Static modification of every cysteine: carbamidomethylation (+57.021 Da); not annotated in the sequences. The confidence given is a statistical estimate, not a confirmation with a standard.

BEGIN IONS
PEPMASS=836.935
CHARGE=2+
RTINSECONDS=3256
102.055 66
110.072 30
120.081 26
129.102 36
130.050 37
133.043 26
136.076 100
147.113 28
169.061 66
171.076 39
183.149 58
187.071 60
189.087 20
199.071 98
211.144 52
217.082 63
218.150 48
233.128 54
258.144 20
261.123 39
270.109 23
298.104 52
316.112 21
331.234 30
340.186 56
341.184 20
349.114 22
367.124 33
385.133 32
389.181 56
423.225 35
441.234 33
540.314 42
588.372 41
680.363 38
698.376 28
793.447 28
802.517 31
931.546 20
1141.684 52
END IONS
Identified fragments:
y1 +K: 147.113
y2 +A: 218.150
y3 +I: 331.234
y6 +GSI: 588.372
y9 +ETL: 931.546
y11 +PL: 1141.684
b2 +EG: 187.071
b3 +E: 316.112
y1-H2O: 129.102
b2-H2O: 169.061
b3-H2O: 298.104
b4-H2O: 385.133
a1: 102.055
internal LGS: 258.144
internal EPL: 340.186
internal PLET: 441.234
Candidate: EGESEPLETLGSIIAK [99%]
Molecular formula: C72H121N17O28 | Backbone bonds with an ion: 8 of 15 | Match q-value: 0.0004 | Source protein: Bent, isoform F (bt, D1YSG0) | Protein's organism: Drosophila melanogaster | Residues whose order the peaks leave open: E1-G2, S4-E5, P6-L7, E8-L10, G11-I13

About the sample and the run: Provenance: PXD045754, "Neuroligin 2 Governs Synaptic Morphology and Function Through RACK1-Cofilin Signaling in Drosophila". The sample derives from Drosophila melanogaster. Sample conditions: extract: affinity pull-down. Proteolytic enzyme: trypsin. Measured on Q Exactive (HCD).